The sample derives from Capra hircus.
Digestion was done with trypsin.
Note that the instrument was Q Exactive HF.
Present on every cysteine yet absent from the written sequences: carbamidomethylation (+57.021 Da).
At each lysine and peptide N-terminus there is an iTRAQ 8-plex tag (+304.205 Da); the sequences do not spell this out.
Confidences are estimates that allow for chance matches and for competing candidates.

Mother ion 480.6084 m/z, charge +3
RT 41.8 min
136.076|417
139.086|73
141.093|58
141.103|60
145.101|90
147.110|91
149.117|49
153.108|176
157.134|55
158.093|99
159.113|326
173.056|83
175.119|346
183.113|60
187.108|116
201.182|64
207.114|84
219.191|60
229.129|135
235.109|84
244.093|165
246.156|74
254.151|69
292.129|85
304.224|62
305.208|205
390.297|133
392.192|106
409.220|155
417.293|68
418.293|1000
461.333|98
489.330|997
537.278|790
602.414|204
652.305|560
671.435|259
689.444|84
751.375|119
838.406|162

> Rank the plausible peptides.
LALSVDGAYAR (0.99)

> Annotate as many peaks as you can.
- 136.08: imm Y
- 158.09: y1-17
- 159.11: int SV-28
- 173.06: int DG
- 175.12: y1
- 187.11: int SV
- 207.11: int AY-28
- 229.13: y2-17
- 235.11: int AY
- 244.09: int DGA
- 246.16: y2
- 292.13: int GAY
- 390.30: a1
- 392.19: y3-17
- 409.22: y3
- 418.29: b1
- 489.33: b2
- 537.28: y5
- 602.41: b3
- 652.31: y6
- 671.44: b4-18
- 689.44: b4
- 751.38: y7
- 838.41: y8